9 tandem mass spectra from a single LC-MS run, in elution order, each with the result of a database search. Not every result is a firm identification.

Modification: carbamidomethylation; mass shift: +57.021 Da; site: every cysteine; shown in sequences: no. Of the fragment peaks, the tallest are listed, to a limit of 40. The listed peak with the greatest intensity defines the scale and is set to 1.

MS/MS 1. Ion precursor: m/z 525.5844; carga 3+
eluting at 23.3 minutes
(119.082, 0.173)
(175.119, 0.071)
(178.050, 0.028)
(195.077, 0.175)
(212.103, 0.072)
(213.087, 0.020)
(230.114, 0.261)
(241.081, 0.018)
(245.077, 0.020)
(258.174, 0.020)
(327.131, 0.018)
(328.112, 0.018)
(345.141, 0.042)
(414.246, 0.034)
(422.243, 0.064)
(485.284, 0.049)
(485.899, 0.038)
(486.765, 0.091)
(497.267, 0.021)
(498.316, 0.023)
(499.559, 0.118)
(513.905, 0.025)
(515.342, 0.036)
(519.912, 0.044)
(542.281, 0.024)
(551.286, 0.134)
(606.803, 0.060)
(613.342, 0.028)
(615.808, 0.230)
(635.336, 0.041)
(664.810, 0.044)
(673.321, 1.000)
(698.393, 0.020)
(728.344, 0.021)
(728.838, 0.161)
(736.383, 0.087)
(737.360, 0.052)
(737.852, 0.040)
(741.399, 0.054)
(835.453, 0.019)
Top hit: TQDEEEQAEALRR (99%)
Bonds covered: 7 of 12
What each peak is: y1 = 175.119, b2-H2O = 212.103, b2-NH3 = 213.087, b2 = 230.114, internal-DE = 245.077, y4++ = 258.174, b3-H2O = 327.131, b3-NH3 = 328.112, b3 = 345.141, y7++ = 422.243, y8++ = 486.765, y4-NH3 = 498.316, y4 = 515.342, precursor-NH3+++ = 519.912, y9-H2O++ = 542.281, y9++ = 551.286, y10-H2O++ = 606.803, y10++ = 615.808, y11-NH3++ = 664.810, y11++ = 673.321, y6-NH3 = 698.393, y12-H2O++ = 728.344, y12-NH3++ = 728.838

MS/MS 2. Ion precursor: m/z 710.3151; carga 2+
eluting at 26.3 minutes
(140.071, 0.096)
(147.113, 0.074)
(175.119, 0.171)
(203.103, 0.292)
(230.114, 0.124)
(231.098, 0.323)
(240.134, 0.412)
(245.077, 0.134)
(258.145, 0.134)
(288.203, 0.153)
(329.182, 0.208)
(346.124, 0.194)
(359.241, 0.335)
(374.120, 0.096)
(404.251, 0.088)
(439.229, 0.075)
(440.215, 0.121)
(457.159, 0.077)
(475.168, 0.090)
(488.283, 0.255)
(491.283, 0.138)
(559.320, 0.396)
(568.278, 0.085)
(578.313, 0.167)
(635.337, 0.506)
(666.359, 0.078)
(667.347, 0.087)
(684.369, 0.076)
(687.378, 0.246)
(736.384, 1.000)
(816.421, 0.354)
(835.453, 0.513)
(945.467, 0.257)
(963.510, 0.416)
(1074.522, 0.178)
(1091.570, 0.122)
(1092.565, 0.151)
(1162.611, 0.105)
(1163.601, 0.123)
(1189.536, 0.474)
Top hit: TQ[+0.9840]DEEEQAEALR (99%)
Bonds covered: 10 of 11
What each peak is: y1 = 175.119, a2 = 203.103, b2 = 231.098, internal-Q[+0.9840]D = 245.077, y2 = 288.203, b3 = 346.124, y3 = 359.241, internal-Q[+0.9840]DE = 374.120, b4-H2O = 457.159, b4 = 475.168, y4 = 488.283, y5 = 559.320, y6 = 687.378, y7 = 816.421, y8 = 945.467, y10 = 1189.536

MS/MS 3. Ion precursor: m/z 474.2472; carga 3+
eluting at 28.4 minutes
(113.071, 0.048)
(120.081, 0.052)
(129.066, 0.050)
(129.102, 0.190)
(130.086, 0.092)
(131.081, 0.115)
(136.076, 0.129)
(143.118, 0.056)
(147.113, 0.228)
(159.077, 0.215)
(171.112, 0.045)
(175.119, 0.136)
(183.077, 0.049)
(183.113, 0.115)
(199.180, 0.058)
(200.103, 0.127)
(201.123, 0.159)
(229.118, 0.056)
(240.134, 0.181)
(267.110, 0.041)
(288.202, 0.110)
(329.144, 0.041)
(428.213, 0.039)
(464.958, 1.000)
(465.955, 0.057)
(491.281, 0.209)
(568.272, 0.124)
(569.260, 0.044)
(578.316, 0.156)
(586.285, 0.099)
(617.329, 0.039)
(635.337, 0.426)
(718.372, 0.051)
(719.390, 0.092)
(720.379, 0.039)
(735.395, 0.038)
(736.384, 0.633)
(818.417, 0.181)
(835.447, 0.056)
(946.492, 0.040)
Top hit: GTVAQ[+0.9840]QVTGSSGTVK (55%); else GTVAQQ[+0.9840]VTGSSGTVK (45%)
Positional isomers that this scan does not fully resolve.
What each peak is (first sequence): y1-H2O = 129.102, y1-NH3 = 130.086, a2 = 131.081, internal-VA-CO = 143.118, y1 = 147.113, b2 = 159.077, internal-VA = 171.112, internal-TV-H2O = 183.113, internal-TV = 201.123, b3-H2O = 240.134, internal-AQ[+0.9840]Q = 329.144, internal-VAQ[+0.9840]Q = 428.213, y5 = 491.281, b6-H2O = 568.272, b6-NH3 = 569.260, y6 = 578.316, b6 = 586.285, y7-H2O = 617.329, y7 = 635.337, y8-H2O = 718.372, y8 = 736.384, y9 = 835.447, y10-NH3 = 946.492

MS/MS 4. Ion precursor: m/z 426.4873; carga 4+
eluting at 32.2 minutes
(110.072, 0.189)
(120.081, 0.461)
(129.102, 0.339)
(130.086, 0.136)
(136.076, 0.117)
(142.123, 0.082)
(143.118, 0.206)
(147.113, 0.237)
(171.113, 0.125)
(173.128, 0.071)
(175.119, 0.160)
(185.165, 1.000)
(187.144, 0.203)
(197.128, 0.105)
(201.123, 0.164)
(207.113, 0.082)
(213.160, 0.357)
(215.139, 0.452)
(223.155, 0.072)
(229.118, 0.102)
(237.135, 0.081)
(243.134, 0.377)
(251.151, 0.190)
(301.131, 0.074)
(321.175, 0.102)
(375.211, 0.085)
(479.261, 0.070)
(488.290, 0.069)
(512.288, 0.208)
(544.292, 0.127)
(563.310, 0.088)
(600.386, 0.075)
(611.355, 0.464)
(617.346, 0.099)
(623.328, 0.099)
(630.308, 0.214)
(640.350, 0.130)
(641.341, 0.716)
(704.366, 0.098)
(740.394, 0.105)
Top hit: LVLTQ[+0.9840]EQLHQLHSR (35%); else LVLTQEQ[+0.9840]LHQLHSR (30%); else LVLTQEQLHQ[+0.9840]LHSR (15%); else LVLTQEQLHQLHSR picked at isotope +1 (5%)
What each peak is (first sequence): Imm-H = 110.072, y1 = 175.119, a2 = 185.165, b2 = 213.160, y4 = 512.288, y5-NH3 = 623.328, y10-NH3++ = 630.308, y5 = 640.350

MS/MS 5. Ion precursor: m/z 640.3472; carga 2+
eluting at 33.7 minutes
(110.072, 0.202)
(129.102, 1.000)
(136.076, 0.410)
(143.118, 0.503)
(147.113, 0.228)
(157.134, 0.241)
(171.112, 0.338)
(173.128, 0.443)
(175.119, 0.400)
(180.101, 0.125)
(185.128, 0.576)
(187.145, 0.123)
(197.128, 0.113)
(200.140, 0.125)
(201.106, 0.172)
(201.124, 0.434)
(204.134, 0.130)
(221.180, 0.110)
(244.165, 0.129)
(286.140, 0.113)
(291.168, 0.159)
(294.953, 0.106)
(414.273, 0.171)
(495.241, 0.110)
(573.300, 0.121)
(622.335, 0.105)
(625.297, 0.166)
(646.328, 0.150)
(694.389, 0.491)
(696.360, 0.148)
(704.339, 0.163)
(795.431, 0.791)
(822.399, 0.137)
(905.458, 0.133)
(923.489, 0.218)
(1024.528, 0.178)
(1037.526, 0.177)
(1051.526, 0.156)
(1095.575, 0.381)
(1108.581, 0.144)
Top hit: LAATQVEYISGK (99%)
Bonds covered: 8 of 11
What each peak is: y1-H2O = 129.102, Imm-Y = 136.076, y1 = 147.113, a2 = 157.134, b2 = 185.128, y2 = 204.134, y3 = 291.168, y6 = 696.360, y7 = 795.431, y8 = 923.489, y9 = 1024.528, y10 = 1095.575

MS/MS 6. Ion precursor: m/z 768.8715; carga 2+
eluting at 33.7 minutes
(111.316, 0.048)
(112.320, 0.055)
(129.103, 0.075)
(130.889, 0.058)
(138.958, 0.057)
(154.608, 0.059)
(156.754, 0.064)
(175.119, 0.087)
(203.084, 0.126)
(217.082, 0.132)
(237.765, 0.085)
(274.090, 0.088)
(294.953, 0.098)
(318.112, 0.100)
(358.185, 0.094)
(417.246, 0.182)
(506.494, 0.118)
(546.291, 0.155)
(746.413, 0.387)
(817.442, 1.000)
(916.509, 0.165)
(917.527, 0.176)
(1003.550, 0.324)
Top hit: MADTNSVATVEIER picked at isotope +1 (90%)
Bonds covered: 9 of 13
What each peak is: y1 = 175.119, b2 = 203.084, internal-DT = 217.082, b3 = 318.112, y3 = 417.246, y4 = 546.291, y6 = 746.413, y7 = 817.442, y8 = 916.509, y9 = 1003.550

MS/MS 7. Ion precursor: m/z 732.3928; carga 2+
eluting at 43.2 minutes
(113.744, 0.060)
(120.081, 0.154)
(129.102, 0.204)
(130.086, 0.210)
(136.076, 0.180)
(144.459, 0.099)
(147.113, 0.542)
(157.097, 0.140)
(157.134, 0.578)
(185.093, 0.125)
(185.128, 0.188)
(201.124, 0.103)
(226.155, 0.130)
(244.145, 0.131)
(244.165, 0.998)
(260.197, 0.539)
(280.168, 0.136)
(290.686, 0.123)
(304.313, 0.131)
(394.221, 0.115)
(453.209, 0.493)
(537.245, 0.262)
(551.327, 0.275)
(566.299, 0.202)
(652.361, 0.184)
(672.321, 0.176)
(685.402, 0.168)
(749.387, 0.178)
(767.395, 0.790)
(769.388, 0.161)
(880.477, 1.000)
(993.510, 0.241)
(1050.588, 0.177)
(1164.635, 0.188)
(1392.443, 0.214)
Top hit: AIN[+0.9840]NGLLDTYQLK (55%); else AINN[+0.9840]GLLDTYQLK (35%); else AINNGLLDTYQLK picked at isotope +1 (10%)
What each peak is (first sequence): y1-H2O = 129.102, y1-NH3 = 130.086, Imm-Y = 136.076, y1 = 147.113, a2 = 157.134, b2 = 185.128, y2 = 260.197, b5-H2O = 453.209, y4 = 551.327, b6-H2O = 566.299, y5 = 652.361, y6-H2O = 749.387, y6 = 767.395, y7 = 880.477, y9 = 1050.588, y10 = 1164.635

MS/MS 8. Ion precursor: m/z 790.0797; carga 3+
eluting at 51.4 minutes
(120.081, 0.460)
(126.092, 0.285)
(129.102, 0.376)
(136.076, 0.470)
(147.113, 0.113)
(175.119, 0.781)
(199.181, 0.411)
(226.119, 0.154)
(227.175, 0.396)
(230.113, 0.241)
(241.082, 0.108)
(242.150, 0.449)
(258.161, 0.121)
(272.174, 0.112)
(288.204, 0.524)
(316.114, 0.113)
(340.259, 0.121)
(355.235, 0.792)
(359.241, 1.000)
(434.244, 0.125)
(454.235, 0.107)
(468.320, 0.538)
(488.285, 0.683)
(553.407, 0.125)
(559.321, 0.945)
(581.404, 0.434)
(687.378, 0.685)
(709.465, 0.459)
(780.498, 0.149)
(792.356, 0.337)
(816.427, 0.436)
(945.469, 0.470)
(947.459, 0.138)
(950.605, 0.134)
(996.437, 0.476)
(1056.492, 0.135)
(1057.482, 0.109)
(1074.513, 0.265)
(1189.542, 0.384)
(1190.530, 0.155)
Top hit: LLQLLQAK[+42.0106]TQDEEEQAEALR (99%)
Bonds covered: 17 of 19
What each peak is: Imm-K(ac)-NH3 = 126.092, y1 = 175.119, a2 = 199.181, b2 = 227.175, internal-TQ = 230.113, internal-LQ = 242.150, y2 = 288.204, b3 = 355.235, y3 = 359.241, b4 = 468.320, y4 = 488.285, a5 = 553.407, y5 = 559.321, b5 = 581.404, y6 = 687.378, b6 = 709.465, b7 = 780.498, y7 = 816.427, y8 = 945.469, b8 = 950.605, y9-H2O = 1056.492, y9-NH3 = 1057.482, y9 = 1074.513, y10 = 1189.542

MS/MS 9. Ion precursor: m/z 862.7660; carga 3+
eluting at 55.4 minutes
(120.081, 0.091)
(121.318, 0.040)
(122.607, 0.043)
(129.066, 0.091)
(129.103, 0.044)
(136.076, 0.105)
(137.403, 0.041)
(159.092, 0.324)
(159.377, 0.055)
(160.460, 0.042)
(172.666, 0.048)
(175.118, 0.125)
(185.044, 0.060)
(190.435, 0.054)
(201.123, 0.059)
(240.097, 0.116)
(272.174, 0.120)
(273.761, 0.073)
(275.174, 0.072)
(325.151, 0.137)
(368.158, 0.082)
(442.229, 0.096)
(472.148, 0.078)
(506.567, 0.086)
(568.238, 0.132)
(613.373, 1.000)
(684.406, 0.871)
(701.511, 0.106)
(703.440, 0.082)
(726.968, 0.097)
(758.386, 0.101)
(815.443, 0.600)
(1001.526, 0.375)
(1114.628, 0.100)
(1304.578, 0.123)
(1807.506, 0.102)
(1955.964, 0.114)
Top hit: WSGSQQVEQPTGSVLWMAPEVIR picked at isotope +1 (90%)
Bonds covered: 6 of 22
What each peak is: Imm-W = 159.092, y1 = 175.118, internal-PTGSV = 442.229, y5 = 613.373, y6 = 684.406, y7 = 815.443, y8 = 1001.526, y9 = 1114.628

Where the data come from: The sample analysed here came from Homo sapiens. The protease used was trypsin. The data were collected using HCD fragmentation.